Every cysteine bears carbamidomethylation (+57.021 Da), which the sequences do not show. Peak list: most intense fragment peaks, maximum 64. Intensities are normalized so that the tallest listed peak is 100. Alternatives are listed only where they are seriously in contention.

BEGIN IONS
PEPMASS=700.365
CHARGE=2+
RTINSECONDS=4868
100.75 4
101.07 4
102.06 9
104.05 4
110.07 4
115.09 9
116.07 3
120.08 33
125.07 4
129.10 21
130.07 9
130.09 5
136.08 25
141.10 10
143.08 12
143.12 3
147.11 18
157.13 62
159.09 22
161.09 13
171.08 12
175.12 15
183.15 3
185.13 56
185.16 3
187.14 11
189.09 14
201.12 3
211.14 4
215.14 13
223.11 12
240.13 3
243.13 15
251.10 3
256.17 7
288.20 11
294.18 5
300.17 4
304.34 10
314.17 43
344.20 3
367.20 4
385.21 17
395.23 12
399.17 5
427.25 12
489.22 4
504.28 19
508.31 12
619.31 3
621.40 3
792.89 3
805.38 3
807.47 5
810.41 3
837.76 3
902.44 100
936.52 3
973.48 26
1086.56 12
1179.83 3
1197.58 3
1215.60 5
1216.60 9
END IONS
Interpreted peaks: 102.06: Imm-E, 157.13: a2, 159.09: Imm-W, 175.12: y1, 185.13: b2, 215.14: int. IE-CO, 243.13: int. IE, 288.20: y2, 314.17: b3, 399.17: int. PWD, 427.25: b4, 504.28: y4, 619.31: y5, 805.38: y6, 902.44: y7, 973.48: y8, 1086.56: y9, 1197.58: y10-H2O, 1215.60: y10
ID: AIELAPWDSELR [99%]
Mods: none; Chemical formula: C63H98N16O20; Matched intensity: 55%; Bonds covered: 9 of 11; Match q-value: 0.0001; Order not fixed by the main ion series: A1-I2, S9-E10

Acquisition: The peptides result from digestion with trypsin. Instrument of acquisition: Q Exactive.